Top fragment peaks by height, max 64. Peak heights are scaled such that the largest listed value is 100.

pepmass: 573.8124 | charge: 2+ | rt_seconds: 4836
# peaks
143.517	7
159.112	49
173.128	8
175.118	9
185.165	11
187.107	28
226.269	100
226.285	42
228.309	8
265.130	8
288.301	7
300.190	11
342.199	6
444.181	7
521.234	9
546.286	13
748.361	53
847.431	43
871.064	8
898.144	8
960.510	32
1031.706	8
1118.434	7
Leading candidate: SVLVMAIEER
Assignment confidence: near certain
Molecular formula: C49H87N13O16S
Theoretical neutral mass: 1145.6114 Da
Mass error: -1.0 ppm
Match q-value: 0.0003
Protein match: Guanylate cyclase domain-containing protein (CHLRE_03g192450v5, A0A2K3DYE9)
Neutral mass: 1145.610 Da
Explained peaks: a2 (159.11), y1 (175.12), b2 (187.11), b3 (300.19), y4 (546.29), y6 (748.36), y7 (847.43), y8 (960.51)

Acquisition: Species listed for the study: Synechocystis sp. PCC 6803 and Chlamydomonas reinhardtii. Experimental condition: extract: co-immunoprecipitation eluate, in-gel trypsin digest. Proteins were digested with trypsin. Ion dissociation was performed by HCD.